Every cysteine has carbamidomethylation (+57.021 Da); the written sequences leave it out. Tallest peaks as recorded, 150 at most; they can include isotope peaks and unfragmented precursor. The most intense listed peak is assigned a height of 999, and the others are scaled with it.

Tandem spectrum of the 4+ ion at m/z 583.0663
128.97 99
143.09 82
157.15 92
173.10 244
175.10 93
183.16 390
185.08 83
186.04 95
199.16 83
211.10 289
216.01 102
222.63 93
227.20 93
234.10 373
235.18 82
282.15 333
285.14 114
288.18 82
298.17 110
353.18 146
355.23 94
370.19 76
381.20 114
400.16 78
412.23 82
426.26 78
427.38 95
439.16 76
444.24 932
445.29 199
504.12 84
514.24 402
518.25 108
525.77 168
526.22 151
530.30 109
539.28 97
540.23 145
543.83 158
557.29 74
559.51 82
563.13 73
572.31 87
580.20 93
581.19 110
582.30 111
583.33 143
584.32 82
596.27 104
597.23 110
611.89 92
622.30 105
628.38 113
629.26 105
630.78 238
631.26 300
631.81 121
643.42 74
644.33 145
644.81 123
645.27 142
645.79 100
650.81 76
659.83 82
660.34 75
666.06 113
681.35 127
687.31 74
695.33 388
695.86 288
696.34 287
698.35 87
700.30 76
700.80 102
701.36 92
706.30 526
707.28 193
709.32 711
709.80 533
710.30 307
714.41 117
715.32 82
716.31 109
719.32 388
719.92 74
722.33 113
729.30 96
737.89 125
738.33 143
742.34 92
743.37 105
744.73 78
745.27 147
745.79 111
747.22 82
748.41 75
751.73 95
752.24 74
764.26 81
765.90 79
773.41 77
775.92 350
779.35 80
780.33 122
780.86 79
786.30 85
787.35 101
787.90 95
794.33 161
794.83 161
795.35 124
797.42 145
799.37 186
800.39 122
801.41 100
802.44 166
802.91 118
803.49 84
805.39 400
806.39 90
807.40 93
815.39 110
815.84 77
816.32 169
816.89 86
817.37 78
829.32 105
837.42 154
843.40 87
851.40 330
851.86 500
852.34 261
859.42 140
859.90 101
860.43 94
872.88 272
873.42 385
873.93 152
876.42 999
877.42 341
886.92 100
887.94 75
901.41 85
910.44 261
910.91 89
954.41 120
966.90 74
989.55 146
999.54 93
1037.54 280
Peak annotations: 234.10 is y2 +SK | 444.24 is y4 +PL | 557.29 is y5 +L | 628.38 is y6 +A | 742.34 is y7 +N | 799.37 is y8 +G | 400.16 is y8++ | 737.89 is y14++ | 815.84 is y16++ +GV | 859.42 is y17++ +S | 966.90 is y19++ +IT | 157.15 is b2 +VG | 285.14 is b3 +Q | 709.32 is b14++ | 765.90 is b15++ +I | 851.86 is b17++ +GN | 886.92 is b18++ +A | 426.26 is y4-H2O | 700.30 is b14-H2O++ | 445.29 is y4 isotope | 800.39 is y8 isotope
Possible identities: {"VGQLITSGVNAPLEIGNALPLSK + a calcium ion in place of two protons (+37.947 Da) (site open)": 0.90}
From protein: Large ribosomal subunit protein uL2 (rplB, Q110B0)
Residues: 112-134
Taxon: Trichodesmium erythraeum
Precursor neutral mass: 2328.236 Da

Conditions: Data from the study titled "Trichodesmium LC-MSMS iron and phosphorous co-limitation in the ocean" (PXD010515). The sample comes from Trichodesmium erythraeum IMS101. Sample conditions: strain: IMS101. Digestion: trypsin. Measurements were performed with Orbitrap Fusion as the instrument. Fragments were measured at unit resolution, so match them within 0.5 m/z.